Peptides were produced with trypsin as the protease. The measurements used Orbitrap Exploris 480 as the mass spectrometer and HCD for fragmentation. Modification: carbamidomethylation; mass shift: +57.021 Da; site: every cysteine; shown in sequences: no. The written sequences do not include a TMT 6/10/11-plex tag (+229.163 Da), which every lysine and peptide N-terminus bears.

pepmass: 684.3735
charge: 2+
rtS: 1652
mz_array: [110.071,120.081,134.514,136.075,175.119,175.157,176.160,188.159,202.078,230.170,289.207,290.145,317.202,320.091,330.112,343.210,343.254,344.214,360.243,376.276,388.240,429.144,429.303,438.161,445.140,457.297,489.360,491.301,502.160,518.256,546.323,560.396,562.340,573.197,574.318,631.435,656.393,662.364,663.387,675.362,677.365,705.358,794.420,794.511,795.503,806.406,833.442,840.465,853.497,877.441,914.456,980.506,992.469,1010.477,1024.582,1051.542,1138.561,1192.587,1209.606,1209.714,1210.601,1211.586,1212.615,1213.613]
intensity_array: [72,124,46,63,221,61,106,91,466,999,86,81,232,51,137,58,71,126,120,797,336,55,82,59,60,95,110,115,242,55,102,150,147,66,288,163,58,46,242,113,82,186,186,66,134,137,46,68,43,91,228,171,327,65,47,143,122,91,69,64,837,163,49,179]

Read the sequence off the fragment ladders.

With m/z 684.3735 and charge 2+, the precursor has a neutral mass of 1366.732 Da.

We read the y series from the C-terminus, starting from water plus a proton (19.018):
y1 376.276: +357.258 = K(+229.16)
y2 491.301: +115.025 = D
y3 562.340: +71.039 = A
y4 663.387: +101.047 = T
y5 794.420: +131.033 = M
y6 980.506: +186.086 = W
y7 1051.542: +71.036 = A
Mass difference, last y ion to MH+: 316.20 = S with the terminal +229.16

Start at 1.007 (a proton) and follow the b series from the N-terminus:
b1 317.202: +316.195 = S with the terminal +229.16
b2 388.240: +71.038 = A
b3 574.318: +186.078 = W
b4 705.358: +131.040 = M
b5 806.406: +101.048 = T
b6 877.441: +71.035 = A
b7 992.469: +115.028 = D
MH+ minus water minus the last b ion: 357.26 = K(+229.16)

The spectrum is assigned to SAWMTADK, calculated mass 1366.732 Da.

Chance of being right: 99%
Peak annotations: 230.170 = tag ion | 289.207 = a1+ | 317.202 = b1+ | 360.243 = a2+ | 376.276 = y1+ | 388.240 = b2+ | 491.301 = y2+ | 546.323 = a3+ | 562.340 = y3+ | 574.318 = b3+ | 663.387 = y4+ | 675.362 = p-H2O++ | 677.365 = a4+ | 705.358 = b4+ | 794.420 = y5+ | 806.406 = b5+ | 877.441 = b6+ | 980.506 = y6+ | 992.469 = b7+ | 1051.542 = y7+